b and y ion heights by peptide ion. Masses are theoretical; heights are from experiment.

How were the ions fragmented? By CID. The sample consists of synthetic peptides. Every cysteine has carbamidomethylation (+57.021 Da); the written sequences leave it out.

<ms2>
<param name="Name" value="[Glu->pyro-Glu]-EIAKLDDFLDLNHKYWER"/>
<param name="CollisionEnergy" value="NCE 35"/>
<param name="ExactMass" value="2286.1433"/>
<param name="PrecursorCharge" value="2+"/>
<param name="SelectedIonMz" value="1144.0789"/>
<MZ>424.255 490.241 537.340 630.810 652.366 653.304 687.352 753.883 760.886 767.393 781.399 818.399 875.913 899.462 914.462 918.458 932.455 992.502 996.502 1027.546 1032.021 1032.501 1057.023 1088.563 1145.585 1255.657 1260.612 1369.700 1373.696 1506.759 1520.765 1634.854 1635.791 1750.818 1797.917 1863.902 1983.996</MZ>
<rel>2 16 19 1 52 55 1 1 2 54 34 6 2 1 5 45 16 2 17 9 2 59 2 1 36 6 60 10 31 20 100 24 77 25 5 10 3</rel>
<label>"b_4" "y_3" "b_5" "y_9 2+" "b_6" "y_4" "y_10 2+" "b_13 2+" "y_11 2+" "b_7" "y_5" "y_12 2+" "y_13 2+" "b_15 2+" "b_8" "y_6" "y_14 2+" "b_16 2+" "y_15 2+" "b_9" "y_16 2+" "y_7" "b_17 2+" "y_17 2+" "y_8" "b_11" "y_9" "b_12" "y_10" "b_13" "y_11" "b_14" "y_12" "y_13" "b_15" "y_14" "b_16"</label>
</ms2>

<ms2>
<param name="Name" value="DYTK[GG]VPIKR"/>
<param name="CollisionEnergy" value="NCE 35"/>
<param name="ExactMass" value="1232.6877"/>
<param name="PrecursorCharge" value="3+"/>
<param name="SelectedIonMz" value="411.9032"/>
<MZ>257.179 279.098 306.713 380.145 427.782 478.306 513.351 559.838</MZ>
<rel>3 12 3 2 10 100 3 5</rel>
<label>"y_4 2+" "b_2" "y_5 2+" "b_3" "y_6 2+" "y_7 2+" "y_4" "y_8 2+"</label>
</ms2>

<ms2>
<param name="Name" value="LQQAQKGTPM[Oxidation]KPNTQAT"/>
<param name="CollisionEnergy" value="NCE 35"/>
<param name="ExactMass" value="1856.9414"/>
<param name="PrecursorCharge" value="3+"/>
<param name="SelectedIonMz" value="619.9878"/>
<MZ>191.103 242.150 349.203 370.208 428.238 441.246 453.721 502.247 534.252 550.282 552.771 569.304 581.282 614.329 631.305 645.330 709.359 744.877 759.400 770.401 808.907 834.430 855.468 869.949 872.936 1003.488</MZ>
<rel>2 18 1 6 4 4 2 22 8 2 2 28 24 16 2 2 8 22 1 4 100 28 12 16 1 5</rel>
<label>"y_2" "b_2" "b_6 2+" "b_3" "b_8 2+" "b_4" "y_8 2+" "y_9 2+" "y_5" "b_10 2+" "y_10 2+" "b_5" "y_11 2+" "b_11 2+" "y_6" "y_12 2+" "y_13 2+" "y_14 2+" "y_7" "b_14 2+" "y_15 2+" "b_15 2+" "b_8" "b_16 2+" "y_16 2+" "y_9"</label>
</ms2>

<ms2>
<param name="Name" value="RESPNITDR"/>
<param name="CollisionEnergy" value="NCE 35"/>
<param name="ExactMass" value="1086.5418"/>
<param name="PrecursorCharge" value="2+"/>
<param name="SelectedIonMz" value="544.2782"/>
<MZ>175.119 286.151 290.146 292.643 373.183 391.194 399.709 457.222 466.228 470.236 504.278 584.279 697.363 715.373 798.410 802.405 913.437 931.448</MZ>
<rel>53 10 3 3 9 7 3 1 8 3 5 13 22 15 11 25 100 25</rel>
<label>"y_1" "b_2" "y_2" "b_5 2+" "b_3" "y_3" "b_7 2+" "b_8 2+" "y_8 2+" "b_4" "y_4" "b_5" "b_6" "y_6" "b_7" "y_7" "b_8" "y_8"</label>
</ms2>